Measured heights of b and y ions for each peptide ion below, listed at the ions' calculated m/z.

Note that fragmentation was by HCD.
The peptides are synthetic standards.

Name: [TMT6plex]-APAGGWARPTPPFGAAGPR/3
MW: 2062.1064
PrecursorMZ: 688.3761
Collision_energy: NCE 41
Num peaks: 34
165.10 1 y3(2+)
175.12 40 y1
272.17 16 y2
301.21 100 b1
329.19 15 y3
338.18 4 y7(2+)
386.71 6 y8(2+)
398.26 7 b2
400.23 10 y4
435.24 11 y9(2+)
469.30 15 b3
498.78 7 b8(2+)
526.32 21 b4
528.29 20 y6
547.31 1 b9(2+)
583.34 62 b5
597.83 22 b10(2+)
612.34 2 y12(2+)
647.85 1 y13(2+)
675.36 14 y7
768.42 4 b13(2+)
769.42 19 b6
772.41 31 y8
796.93 6 b14(2+)
832.45 3 b15(2+)
833.43 4 y17(2+)
840.46 9 b7
869.46 41 y9
881.96 6 y18(2+)
896.48 2 b17(2+)
970.51 6 y10
996.56 1 b8
1067.56 45 y11
1480.78 1 y14

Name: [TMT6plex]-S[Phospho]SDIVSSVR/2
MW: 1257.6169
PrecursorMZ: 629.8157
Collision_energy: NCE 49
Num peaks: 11
175.12 100 y1
274.19 12 y2
361.22 9 y3
397.17 4 b1
448.25 13 y4
547.32 10 y5
599.23 24 b3
660.40 35 y6
712.31 10 b4
775.43 3 y7
862.46 3 y8

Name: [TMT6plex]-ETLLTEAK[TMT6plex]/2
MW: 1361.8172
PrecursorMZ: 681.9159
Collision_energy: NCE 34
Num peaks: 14
359.21 69 b1
376.28 44 y1
447.31 75 y2
460.26 54 b2
573.34 75 b3
576.36 38 y3
677.40 100 y4
686.43 78 b4
787.48 29 b5
790.49 58 y5
903.57 26 y6
916.52 40 b6
987.56 25 b7
1004.62 48 y7

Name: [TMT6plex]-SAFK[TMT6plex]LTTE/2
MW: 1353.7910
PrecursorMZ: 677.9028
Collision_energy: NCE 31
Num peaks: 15
148.06 2 y1
249.11 6 y2
317.20 24 b1
388.24 20 b2
446.79 41 b4(2+)
463.24 2 y4
503.33 59 b5(2+)
535.31 18 b3
553.85 100 b6(2+)
604.38 69 b7(2+)
820.50 21 y5
892.57 6 b4
967.57 23 y6
1005.65 4 b5
1038.60 25 y7

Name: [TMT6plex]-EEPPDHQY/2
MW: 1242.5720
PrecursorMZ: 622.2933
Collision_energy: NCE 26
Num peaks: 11
182.08 4 y1
310.14 11 y2
359.21 2 b1
447.20 9 y3
467.73 31 b6(2+)
488.26 20 b2
531.76 100 b7(2+)
585.31 3 b3
756.33 15 y6
797.39 40 b5
934.45 42 b6

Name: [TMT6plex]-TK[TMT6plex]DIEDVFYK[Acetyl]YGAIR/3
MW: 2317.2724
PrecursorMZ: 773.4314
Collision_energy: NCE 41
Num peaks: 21
175.12 31 y1
288.20 3 y2
331.22 7 b1
344.74 2 b2(2+)
402.26 71 b3(2+)
416.26 13 y4
458.80 4 b4(2+)
523.32 12 b5(2+)
579.32 17 y5
580.83 100 b6(2+)
630.37 28 b7(2+)
703.90 19 b8(2+)
749.43 14 y6
803.50 9 b3
912.49 18 y7
1059.56 15 y8
1158.63 22 y9
1160.66 15 b6
1259.72 3 b7
1273.66 5 y10
1515.78 4 y12

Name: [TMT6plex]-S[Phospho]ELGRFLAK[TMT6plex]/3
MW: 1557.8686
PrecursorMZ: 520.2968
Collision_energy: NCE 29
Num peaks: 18
280.70 4 y3(2+)
354.24 6 y4(2+)
376.28 31 y1
397.17 19 b1
426.71 100 b5(2+)
432.29 14 y5(2+)
447.31 69 y2
460.80 72 y6(2+)
500.25 31 b6(2+)
517.34 98 y7(2+)
526.21 19 b2
556.79 38 b7(2+)
560.40 27 y3
581.86 56 y8(2+)
592.31 19 b8(2+)
639.30 23 b3
696.32 7 b4
707.47 44 y4

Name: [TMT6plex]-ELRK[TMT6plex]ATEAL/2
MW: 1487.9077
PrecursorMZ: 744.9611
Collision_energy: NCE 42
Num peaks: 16
132.10 12 y1
203.14 7 y2
359.21 70 b1
472.30 24 b2
493.33 11 b4(2+)
509.32 30 y7(2+)
528.85 17 b5(2+)
565.86 83 y8(2+)
579.37 17 b6(2+)
628.40 53 b3
643.90 100 b7(2+)
679.41 32 b8(2+)
861.52 29 y6
1017.63 12 y7
1130.71 29 y8
1286.78 7 b7

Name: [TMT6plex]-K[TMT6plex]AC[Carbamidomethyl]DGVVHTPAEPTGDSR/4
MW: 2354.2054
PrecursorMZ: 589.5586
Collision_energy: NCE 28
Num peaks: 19
262.15 82 y2
316.65 12 y6(2+)
442.58 59 b8(3+)
465.22 88 y9(2+)
467.27 24 b4(2+)
476.27 100 b9(3+)
515.74 24 y10(2+)
532.30 18 b11(3+)
545.31 18 b6(2+)
575.31 65 b12(3+)
594.84 76 b7(2+)
632.30 65 y6
663.37 53 b8(2+)
698.69 47 b16(3+)
713.90 59 b9(2+)
761.34 18 y7
832.38 12 y8
862.46 6 b12(2+)
929.43 59 y9

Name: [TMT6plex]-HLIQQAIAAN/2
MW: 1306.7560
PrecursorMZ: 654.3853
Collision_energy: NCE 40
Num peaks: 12
133.06 29 y1
204.10 11 y2
275.14 3 y3
367.23 36 b1
425.26 100 b5(2+)
460.78 47 b6(2+)
480.31 53 b2
593.40 63 b3
721.46 39 b4
849.51 15 b5
920.55 14 b6
1033.64 1 b7

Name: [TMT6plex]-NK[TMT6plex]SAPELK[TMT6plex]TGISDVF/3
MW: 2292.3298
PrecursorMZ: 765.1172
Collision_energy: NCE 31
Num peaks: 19
166.09 10 y1
265.15 10 y2
351.24 10 b2(2+)
394.76 20 b3(2+)
430.27 100 b4(2+)
543.32 30 b6(2+)
599.86 15 b7(2+)
717.91 10 y11(2+)
778.49 40 b8(2+)
829.02 5 b9(2+)
857.53 15 b10(2+)
859.54 10 b4
914.07 15 b11(2+)
975.57 5 y14(2+)
1015.10 40 b13(2+)
1064.63 10 b14(2+)
1095.62 5 y8
1208.71 5 y9
1434.80 15 y11

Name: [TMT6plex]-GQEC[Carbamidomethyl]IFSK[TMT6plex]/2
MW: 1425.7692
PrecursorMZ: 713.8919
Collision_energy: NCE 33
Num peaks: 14
287.19 35 b1
376.28 60 y1
415.25 51 b2
463.31 81 y2
544.29 67 b3
610.38 100 y3
704.32 78 b4
723.46 36 y4
817.41 62 b5
883.49 52 y5
964.48 40 b6
1012.53 26 y6
1051.51 24 b7
1140.59 11 y7

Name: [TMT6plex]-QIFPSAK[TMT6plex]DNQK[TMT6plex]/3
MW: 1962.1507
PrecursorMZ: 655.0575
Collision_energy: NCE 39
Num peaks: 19
120.08 8 immonium F
358.23 98 b1
376.28 32 y1
471.31 60 b2
504.33 8 y2
545.83 8 y5(2+)
581.35 5 y6(2+)
615.88 5 b7(2+)
618.38 85 b3
624.87 5 y7(2+)
673.40 100 y8(2+)
715.43 5 b4
730.42 5 b9(2+)
733.40 18 y4
746.93 38 y9(2+)
794.45 8 b10(2+)
803.47 27 y10(2+)
873.50 5 b6
1345.78 15 y8